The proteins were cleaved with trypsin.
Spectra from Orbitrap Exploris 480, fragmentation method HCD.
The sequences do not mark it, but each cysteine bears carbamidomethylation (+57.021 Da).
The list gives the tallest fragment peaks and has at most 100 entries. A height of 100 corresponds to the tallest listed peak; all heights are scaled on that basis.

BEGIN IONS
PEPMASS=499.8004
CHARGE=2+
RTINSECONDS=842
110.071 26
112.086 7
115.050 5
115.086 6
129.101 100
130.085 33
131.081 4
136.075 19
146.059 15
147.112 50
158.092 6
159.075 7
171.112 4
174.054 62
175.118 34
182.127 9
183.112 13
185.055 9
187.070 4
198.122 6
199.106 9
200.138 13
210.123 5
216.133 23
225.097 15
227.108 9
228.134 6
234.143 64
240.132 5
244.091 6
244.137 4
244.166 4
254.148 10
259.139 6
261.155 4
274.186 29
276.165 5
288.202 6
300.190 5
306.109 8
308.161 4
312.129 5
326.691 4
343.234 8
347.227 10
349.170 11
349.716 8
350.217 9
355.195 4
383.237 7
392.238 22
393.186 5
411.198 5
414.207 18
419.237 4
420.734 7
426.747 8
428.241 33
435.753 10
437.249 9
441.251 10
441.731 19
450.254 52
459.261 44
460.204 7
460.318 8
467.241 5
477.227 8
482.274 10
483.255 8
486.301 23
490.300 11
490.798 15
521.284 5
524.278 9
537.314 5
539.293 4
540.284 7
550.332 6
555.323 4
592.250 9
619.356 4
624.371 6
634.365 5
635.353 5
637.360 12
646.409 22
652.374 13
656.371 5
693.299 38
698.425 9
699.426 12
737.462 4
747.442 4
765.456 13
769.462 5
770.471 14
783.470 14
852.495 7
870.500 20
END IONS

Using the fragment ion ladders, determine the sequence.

The 2+ precursor ion, m/z 499.8004, has neutral mass 997.586 Da.

y ladder as read from the C-terminus, with water plus a proton (19.018) as the base:
y1 147.112: +128.094 = K
y2 234.143: +87.031 = S
y3 347.227: +113.084 = L/I
y 646.409: +299.182 = maybe L/I + W; order not shown
y 783.470: +137.061 = H
y 870.500: +87.030 = S
Last y ion to whole peptide (MH+): 128.09 = K

b series read N-terminus first; origin at a proton (1.007):
b2 216.133: +215.126 = maybe K + S; order not shown
b 539.293: +323.160 = a stretch that the mass alone does not identify
b 652.374: +113.081 = L/I
b 765.456: +113.082 = L/I
b 852.495: +87.039 = S
Spacing between the final b ion and MH+ minus water: 128.09 = K

Across the two ladders, b 539.293 to the complement of y 646.409: 186.10 = maybe S + V; order not shown

The steps fix KSH<gap 186.10>LLSK, where a mass stands for residues that they leave open. Mass does not tell L from I, so L stands for either.

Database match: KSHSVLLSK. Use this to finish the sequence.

Gap 186.10 -> SV (186.100)
Peptide mass: 997.592 Da (calculated).

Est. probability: 0.99
Explained peaks: y1+ (147.112); y2+ (234.143); y3+ (347.227); y6+ (646.409); y7+ (783.470); y7++ (392.238); y8+ (870.500); y8++ (435.753); b2+ (216.133); b5+ (539.293); b6+ (652.374); b6++ (326.691); b7+ (765.456); b8+ (852.495); b8++ (426.747); y1-H2O+ (129.101); y1-NH3+ (130.085); b2-H2O+ (198.122); b2-NH3+ (199.106); b5-H2O+ (521.284); b6-H2O+ (634.365); b6-NH3+ (635.353); b7-H2O+ (747.442); a7+ (737.462); p-H2O++ (490.798); int SVL (300.190); int SHS (312.129); int SHSV (411.198); int HSVL (437.249); H immonium (110.071)